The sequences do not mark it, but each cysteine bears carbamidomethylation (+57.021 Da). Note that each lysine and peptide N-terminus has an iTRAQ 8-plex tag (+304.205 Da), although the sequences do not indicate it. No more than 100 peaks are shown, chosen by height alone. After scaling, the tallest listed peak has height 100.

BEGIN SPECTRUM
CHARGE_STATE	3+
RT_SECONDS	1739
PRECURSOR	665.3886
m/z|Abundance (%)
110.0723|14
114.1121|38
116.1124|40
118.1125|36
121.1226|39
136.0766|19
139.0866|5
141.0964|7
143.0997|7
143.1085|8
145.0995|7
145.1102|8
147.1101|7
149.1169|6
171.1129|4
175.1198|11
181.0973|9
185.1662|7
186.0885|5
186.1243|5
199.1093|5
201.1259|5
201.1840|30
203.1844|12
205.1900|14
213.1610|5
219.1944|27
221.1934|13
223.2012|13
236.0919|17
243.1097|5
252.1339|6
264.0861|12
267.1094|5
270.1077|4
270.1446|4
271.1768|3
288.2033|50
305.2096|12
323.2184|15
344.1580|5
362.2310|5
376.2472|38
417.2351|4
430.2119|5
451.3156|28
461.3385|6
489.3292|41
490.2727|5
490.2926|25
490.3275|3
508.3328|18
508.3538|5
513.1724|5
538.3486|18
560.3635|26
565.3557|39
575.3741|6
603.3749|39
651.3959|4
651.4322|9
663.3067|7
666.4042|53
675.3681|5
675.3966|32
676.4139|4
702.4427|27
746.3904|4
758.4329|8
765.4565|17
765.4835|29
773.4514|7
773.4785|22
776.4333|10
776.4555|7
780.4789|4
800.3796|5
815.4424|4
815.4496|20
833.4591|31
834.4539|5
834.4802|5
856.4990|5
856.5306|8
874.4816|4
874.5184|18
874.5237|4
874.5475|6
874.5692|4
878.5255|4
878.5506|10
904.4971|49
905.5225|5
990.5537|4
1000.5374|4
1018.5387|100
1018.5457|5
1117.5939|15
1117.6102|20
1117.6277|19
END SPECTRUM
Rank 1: GQLVATPTAAELSK
Certainty: very strong
Formula: C74[13C]14H152N22[15N]2O27 | Mass error: -11.5 ppm | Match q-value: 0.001 | Taxon: Felis catus | Order not shown by the fragments: P7-A10
Peak assignments:
114.1121  tag reporter
116.1124  tag reporter
118.1125  tag reporter
121.1226  tag reporter
305.2096  cleaved tag
362.2310  b1
451.3156  y1
490.2926  b2
538.3486  y2
575.3741  a3
603.3749  b3
651.4322  y3
702.4427  b4
773.4785  b5
780.4789  y4
834.4802  y5-NH3
874.5237  b6
905.5225  y6-NH3
Probable second peptide in the scan: AIADTGANVIVTGGK (3+, m/z 665.72): b2 489.3292, y3 565.3557, y4 666.4042, b4 675.3966, b6 833.4591, b7 904.4971, b8 1018.5457, b9 1117.6102

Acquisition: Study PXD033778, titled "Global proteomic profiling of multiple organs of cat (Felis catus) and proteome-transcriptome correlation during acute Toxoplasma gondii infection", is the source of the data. The analysed material came from Felis catus. The sample: time: 7 days post-infection. Protease used: trypsin. Recorded on TripleTOF 5600.